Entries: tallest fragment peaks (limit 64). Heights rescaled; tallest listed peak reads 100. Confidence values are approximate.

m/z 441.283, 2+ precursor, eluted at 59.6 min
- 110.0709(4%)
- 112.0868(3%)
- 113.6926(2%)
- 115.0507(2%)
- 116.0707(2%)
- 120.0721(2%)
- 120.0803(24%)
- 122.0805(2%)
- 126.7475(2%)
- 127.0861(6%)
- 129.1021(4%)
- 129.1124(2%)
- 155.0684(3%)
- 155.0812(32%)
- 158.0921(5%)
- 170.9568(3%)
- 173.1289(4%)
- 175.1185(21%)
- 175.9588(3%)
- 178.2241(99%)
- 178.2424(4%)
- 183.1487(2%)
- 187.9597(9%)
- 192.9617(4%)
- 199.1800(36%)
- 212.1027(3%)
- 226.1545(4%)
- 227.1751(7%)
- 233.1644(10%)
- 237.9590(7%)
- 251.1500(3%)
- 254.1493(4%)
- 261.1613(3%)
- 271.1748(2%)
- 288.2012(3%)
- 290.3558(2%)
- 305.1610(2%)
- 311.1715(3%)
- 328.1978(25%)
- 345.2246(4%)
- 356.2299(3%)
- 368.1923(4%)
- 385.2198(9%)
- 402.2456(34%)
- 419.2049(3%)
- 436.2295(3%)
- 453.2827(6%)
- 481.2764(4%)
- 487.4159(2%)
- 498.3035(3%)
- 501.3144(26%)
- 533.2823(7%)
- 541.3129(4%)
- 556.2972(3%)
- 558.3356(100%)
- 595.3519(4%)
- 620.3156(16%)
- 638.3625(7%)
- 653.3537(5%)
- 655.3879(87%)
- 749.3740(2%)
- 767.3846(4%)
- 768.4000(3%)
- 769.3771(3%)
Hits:
1. ILPGVGGLR (prob. 0.99)
Molecular formula: C40H72N12O10
Explained intensity: 61%
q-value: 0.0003
Measured neutral mass: 880.551 Da
Assignments: 558.3356 [y6+]; 655.3879 [y7+]; 199.1800 [a2+]; 402.2456 [y4+]; 155.0812 [internal-PG]; 501.3144 [y5+]; 328.1978 [y7++]; 175.1185 [y1+]; 385.2198 [y4-NH3+]; 227.1751 [b2+]; 638.3625 [y7-NH3+]; 127.0861 [internal-PG-CO]; 158.0921 [y1-NH3+]; 254.1493 [internal-PGV]; 368.1923 [internal-PGVGG]; 345.2246 [y3+]; 541.3129 [y6-NH3+]; 481.2764 [internal-PGVGGL]; 311.1715 [internal-PGVG]; 112.0868 [immonium R-NH3]; 288.2012 [y2+]; 271.1748 [y2-NH3+]; 129.1124 [immonium R]; 115.0507 [internal-GG]

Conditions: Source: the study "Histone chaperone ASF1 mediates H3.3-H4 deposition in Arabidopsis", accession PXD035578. Species sampled: Arabidopsis thaliana. The study asks whether the Arabidopsis histone chaperone ASF1 works with the HIRA (H3.3) or CAF-1 (H3.1) deposition pathway. Immunoprecipitation-mass spectrometry of tagged ASF1A and ASF1B from inflorescences identified interacting proteins, alongside genetic, chromatin and transcriptomic analyses of asf1 mutants. Sample conditions: strain: Col-0; method: IP-MS, 140 min gradient, Orbitrap. Digest: trypsin. Ions fragmented via HCD.